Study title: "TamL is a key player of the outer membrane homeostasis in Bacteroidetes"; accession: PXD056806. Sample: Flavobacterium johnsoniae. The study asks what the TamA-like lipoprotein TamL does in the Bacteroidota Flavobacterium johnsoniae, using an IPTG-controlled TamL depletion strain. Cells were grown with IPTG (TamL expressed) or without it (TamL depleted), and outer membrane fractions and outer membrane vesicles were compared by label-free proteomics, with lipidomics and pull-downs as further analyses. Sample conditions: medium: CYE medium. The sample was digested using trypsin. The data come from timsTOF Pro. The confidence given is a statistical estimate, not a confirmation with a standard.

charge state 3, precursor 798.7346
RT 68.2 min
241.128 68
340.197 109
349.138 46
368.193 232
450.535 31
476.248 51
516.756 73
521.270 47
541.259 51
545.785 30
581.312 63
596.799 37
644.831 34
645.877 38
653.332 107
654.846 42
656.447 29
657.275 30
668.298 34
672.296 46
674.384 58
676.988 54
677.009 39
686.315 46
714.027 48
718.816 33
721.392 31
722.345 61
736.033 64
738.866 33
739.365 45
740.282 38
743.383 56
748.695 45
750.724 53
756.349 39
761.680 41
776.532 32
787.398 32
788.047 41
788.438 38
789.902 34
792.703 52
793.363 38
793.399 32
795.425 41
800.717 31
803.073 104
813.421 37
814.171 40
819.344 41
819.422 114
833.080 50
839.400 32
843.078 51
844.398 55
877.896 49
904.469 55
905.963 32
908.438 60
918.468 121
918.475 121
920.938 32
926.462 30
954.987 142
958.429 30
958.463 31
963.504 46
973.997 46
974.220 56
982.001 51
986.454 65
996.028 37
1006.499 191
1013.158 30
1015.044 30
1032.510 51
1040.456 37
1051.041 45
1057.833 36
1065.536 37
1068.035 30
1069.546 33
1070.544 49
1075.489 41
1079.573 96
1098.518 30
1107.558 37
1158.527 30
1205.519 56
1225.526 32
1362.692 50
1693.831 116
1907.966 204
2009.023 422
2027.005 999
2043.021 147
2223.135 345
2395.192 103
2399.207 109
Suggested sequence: GNPVPNVAHFDLTNPM[Oxidation]ASQQLK (good, 90%)
Chemical formula: C104H164N30O33S
Precursor mass error: +0.9 ppm
Explained intensity: 36%
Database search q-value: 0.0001
Fragment matches:
  241.128 a3
  340.197 a4
  368.193 b4
  516.756 y9²⁺
  674.384 y6
  738.866 b14²⁺
  739.365 b14²⁺ isotope
  787.398 b15²⁺
  918.468 y8
  1032.510 y9
  1362.692 b13
  2009.023 y18-H2O
  2027.005 y18
  2223.135 y20